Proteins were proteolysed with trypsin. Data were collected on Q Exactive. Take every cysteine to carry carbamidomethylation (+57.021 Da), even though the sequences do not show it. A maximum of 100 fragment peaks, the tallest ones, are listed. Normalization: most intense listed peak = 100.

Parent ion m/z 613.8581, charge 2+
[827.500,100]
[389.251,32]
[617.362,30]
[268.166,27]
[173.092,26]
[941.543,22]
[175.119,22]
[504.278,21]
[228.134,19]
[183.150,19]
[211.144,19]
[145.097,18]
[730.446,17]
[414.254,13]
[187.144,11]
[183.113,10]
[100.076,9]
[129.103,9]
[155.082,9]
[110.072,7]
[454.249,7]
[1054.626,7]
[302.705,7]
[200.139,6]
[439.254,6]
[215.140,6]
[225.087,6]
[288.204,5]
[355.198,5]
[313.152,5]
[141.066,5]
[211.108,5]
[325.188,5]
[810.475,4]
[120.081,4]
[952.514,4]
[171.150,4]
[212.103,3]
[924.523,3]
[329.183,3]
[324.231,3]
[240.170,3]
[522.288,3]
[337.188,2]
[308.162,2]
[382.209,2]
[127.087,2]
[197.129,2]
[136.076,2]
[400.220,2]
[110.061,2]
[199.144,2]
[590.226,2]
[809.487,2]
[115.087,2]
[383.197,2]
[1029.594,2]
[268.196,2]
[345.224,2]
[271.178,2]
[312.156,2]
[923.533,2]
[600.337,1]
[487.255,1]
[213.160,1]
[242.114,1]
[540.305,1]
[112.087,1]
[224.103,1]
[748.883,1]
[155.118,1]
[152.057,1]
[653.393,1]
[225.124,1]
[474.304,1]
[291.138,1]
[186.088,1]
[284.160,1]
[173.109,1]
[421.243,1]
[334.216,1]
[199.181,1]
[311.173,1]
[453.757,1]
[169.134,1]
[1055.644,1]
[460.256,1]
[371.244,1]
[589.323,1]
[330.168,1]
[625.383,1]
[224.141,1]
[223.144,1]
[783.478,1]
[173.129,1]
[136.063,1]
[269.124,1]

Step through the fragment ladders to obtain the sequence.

The precursor ion (m/z 613.8581, charge 2+) has a neutral mass of 1225.702 Da.

Stepping through the y ions from the C-terminus, beginning from water plus a proton (19.018):
y1 175.119: +156.101 = R
y2 288.204: +113.085 = L/I
y3 389.251: +101.047 = T
y4 504.278: +115.027 = D
y5 617.362: +113.084 = L/I
y6 730.446: +113.084 = L/I
y7 827.500: +97.054 = P
y8 941.543: +114.043 = N
y9 1054.626: +113.083 = L/I
From the last y ion up to MH+: 172.08 = tentatively A + T, order unknown

Reading the b ions from the N-terminus, with a proton (1.007) as the start:
b2 173.092: +172.085 = tentatively A + T, order unknown
b4 400.220: +227.128 = tentatively A + R, or L/I + N, or Q + V, order unknown

The steps fix [172.085]LNPLLDTLR, where a mass stands for residues that they leave open. Each L may be isoleucine.

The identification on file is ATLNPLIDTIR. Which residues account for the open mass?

AT accounts for the 172.085 gap (calc. 172.085).
Peptide mass: 1225.703 Da (calculated).

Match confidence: 0.99
Ion assignments: 175.119 [y1+], 288.204 [y2+], 389.251 [y3+], 504.278 [y4+], 617.362 [y5+], 730.446 [y6+], 827.500 [y7+], 414.254 [y7++], 941.543 [y8+], 1054.626 [y9+], 173.092 [b2+], 400.220 [b4+], 271.178 [y2-NH3+], 371.244 [y3-H2O+], 487.255 [y4-NH3+], 600.337 [y5-NH3+], 809.487 [y7-H2O+], 810.475 [y7-NH3+], 923.533 [y8-H2O+], 924.523 [y8-NH3+], 155.082 [b2-H2O+], 268.166 [b3-H2O+], 382.209 [b4-H2O+], 383.197 [b4-NH3+], 145.097 [a2+], 183.150 [int(PL-CO)], 187.144 [int(TL-CO)], 197.129 [int(TL-H2O)], 200.139 [int(LN-CO)], 211.144 [int(PL)], 212.103 [int(NP)], 215.140 [int(TL)], 228.134 [int(LN)], 311.173 [int(TLN-H2O)], 312.156 [int(IDT-H2O)], 324.231 [int(PLI)], 325.188 [int(LNP)], 329.183 [int(TLN)], 330.168 [int(IDT)], 439.254 [int(PLID)], 540.305 [int(PLIDT)], 112.087 [R-NH3 immonium]